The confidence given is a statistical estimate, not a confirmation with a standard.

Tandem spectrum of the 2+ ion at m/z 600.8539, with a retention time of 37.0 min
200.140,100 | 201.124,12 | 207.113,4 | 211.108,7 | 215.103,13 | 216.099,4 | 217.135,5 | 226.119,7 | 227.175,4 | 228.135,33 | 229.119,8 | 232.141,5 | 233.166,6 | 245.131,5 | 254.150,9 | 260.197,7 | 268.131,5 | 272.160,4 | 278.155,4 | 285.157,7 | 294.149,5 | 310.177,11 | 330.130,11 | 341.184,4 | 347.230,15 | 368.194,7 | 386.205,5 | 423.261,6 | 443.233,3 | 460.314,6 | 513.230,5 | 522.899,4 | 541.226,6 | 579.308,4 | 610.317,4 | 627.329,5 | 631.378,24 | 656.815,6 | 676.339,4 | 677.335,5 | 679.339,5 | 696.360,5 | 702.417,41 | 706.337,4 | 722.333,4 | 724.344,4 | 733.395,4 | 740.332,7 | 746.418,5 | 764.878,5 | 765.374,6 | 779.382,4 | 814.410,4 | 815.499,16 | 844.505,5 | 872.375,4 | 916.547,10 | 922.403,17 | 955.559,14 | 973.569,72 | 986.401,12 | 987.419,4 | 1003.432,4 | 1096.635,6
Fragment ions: 260.197 = y2; 347.230 = y3; 460.314 = y4; 631.378 = y6; 702.417 = y7; 815.499 = y8; 916.547 = y9; 973.569 = y10; 228.135 = b2; 285.157 = b3; 386.205 = b4; 955.559 = y10-18; 211.108 = b2-17; 268.131 = b3-17; 368.194 = b4-18; 610.317 = b7-17; 200.140 = a2; 201.124 = internal-LS; 254.150 = internal-IGT-18; 272.160 = internal-IGT
Best hit: NIGTIAGNLSLK - secure
Mods: none
Monoisotopic mass: 1199.6874 Da
Matched intensity: 62%
Bond coverage: 8 of 11
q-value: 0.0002
Observed mass: 1199.693 Da
Stretches of unproven order: N1-I2, G7-N8, L11-K12

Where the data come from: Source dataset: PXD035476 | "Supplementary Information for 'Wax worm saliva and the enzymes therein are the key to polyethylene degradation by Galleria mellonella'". The sample was obtained from Galleria mellonella. The sample: material: saliva; time: larva; medium: beeswax. Enzymatic digestion was performed using trypsin. Instrument = Q Exactive HF.